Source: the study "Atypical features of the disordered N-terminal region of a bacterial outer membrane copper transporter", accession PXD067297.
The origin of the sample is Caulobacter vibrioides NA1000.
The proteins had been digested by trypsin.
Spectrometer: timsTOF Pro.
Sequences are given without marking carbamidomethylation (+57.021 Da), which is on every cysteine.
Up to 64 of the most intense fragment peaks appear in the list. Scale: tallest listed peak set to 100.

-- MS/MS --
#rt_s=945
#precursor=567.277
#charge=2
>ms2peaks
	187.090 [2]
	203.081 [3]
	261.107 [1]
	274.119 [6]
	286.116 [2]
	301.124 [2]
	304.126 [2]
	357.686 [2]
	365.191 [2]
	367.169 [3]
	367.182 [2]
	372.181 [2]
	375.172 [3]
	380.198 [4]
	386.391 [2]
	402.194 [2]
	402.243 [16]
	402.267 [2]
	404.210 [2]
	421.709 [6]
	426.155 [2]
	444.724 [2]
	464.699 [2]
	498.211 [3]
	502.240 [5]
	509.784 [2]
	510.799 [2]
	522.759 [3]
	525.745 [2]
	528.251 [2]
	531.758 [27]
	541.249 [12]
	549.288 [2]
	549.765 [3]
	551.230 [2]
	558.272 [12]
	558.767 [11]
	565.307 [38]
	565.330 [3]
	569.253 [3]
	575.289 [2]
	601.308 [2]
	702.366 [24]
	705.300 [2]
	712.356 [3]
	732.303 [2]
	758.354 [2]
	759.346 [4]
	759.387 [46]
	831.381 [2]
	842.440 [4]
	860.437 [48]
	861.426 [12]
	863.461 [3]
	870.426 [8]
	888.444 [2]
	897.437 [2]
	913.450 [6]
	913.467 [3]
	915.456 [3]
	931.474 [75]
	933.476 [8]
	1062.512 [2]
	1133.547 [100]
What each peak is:
203.081	b2
274.119	b3
367.169	int. ATGH
375.172	b4
380.198	y6++
402.243	y3
421.709	y7-H2O++
522.759	y9-H2O++
528.251	int. HYVQ
531.758	y9++
551.230	b6-H2O
558.272	precursor-H2O++
558.767	precursor-NH3++
565.307	y4
569.253	b6
702.366	y5
732.303	b7
759.387	y6
831.381	b8
860.437	y7
913.467	y8-H2O
931.474	y8
1062.512	y9
1133.547	precursor
Candidates, best first:
* AMATGHYVQR - 0.99
Formula: C48H76N16O14S; Calculated monoisotopic mass: 1132.5448 Da; Matched intensity: 78%; Bond coverage: 8 of 9; Source protein: tRNA-specific 2-thiouridylase MnmA (mnmA, P58074); Location: 130-139; Protein's organism: Caulobacter vibrioides; Neutral mass: 1132.539 Da; Cleavage: one end was not made by the enzyme